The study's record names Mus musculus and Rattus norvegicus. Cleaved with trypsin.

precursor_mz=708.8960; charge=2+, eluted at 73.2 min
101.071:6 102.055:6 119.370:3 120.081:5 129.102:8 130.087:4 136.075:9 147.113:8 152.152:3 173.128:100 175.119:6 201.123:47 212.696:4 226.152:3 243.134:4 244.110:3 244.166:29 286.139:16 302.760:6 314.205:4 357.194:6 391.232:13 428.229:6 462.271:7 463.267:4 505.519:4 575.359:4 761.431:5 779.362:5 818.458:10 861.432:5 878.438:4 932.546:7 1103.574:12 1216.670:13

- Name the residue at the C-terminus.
  Lysine, symbol K.

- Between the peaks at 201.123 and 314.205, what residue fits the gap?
  The residue mass of leucine or isoleucine (L/I) is 113.084, which matches the gap of 113.082.

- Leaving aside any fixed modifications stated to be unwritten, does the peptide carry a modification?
  The answer is no.

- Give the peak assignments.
  120.08 (imm. F) | 129.10 (y1-H2O) | 130.09 (y1-NH3) | 147.11 (y1) | 173.13 (a2) | 201.12 (b2) | 226.15 (y2-H2O) | 244.17 (y2) | 286.14 (internal LGD) | 314.21 (b3) | 357.19 (internal LGW) | 391.23 (y3) | 428.23 (internal GWIA) | 462.27 (y4) | 575.36 (y5) | 761.43 (y6) | 818.46 (y7) | 1103.57 (y10) | 1216.67 (y11)

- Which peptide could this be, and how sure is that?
  * TVLGDLGWIAFPK, probability 0.99

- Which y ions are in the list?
  y1, y2, y3, y4, y5, y6, y7, y10 and y11.

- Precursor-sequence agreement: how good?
  Against the calculated m/z of 708.8979, the error is -2.7 ppm.

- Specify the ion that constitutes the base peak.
  It is a2 at m/z 173.128: the first 2 residues (TV), charge 1+, minus CO.

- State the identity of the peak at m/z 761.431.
  m/z 761.431 is assigned as y6, that is, the last 6 residues (WIAFPK), charge 1+.